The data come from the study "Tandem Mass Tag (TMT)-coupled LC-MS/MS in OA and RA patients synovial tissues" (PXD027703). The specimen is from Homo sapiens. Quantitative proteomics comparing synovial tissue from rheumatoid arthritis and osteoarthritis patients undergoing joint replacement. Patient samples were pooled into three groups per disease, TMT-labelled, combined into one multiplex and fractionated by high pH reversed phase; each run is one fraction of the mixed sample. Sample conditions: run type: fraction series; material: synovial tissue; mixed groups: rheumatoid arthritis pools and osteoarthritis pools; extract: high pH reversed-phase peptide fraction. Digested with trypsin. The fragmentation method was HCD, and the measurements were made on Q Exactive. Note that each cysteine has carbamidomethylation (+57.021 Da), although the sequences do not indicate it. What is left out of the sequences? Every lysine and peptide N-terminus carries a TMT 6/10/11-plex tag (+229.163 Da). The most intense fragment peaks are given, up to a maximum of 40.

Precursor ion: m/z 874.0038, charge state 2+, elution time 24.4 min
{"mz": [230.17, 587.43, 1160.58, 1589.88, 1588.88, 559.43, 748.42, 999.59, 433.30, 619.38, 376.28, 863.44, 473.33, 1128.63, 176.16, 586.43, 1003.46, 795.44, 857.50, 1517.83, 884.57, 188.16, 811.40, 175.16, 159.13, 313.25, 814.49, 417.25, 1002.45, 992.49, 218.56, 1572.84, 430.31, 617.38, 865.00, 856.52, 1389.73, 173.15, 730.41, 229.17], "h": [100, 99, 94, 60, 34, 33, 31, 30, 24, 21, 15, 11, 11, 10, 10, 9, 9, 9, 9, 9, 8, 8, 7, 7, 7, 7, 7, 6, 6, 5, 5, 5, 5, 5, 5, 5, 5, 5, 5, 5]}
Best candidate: KPAEDEWGK
Assignment confidence: high, 99%
Modified residues: only the fixed ones; Monoisotopic mass: 1745.9921 Da; Precursor mass error: +0.6 ppm; Intensity explained: 66%; Observed mass: 1745.993 Da
Labelled peaks:
230.17 cleaved tag
376.28 y1
433.30 y2
559.43 a1
587.43 b1
619.38 y3
730.41 y4-H2O
748.42 y4
863.44 y5
865.00 p-H2O 2+
884.57 b4
992.49 y6
999.59 b5
1128.63 b6
1160.58 y8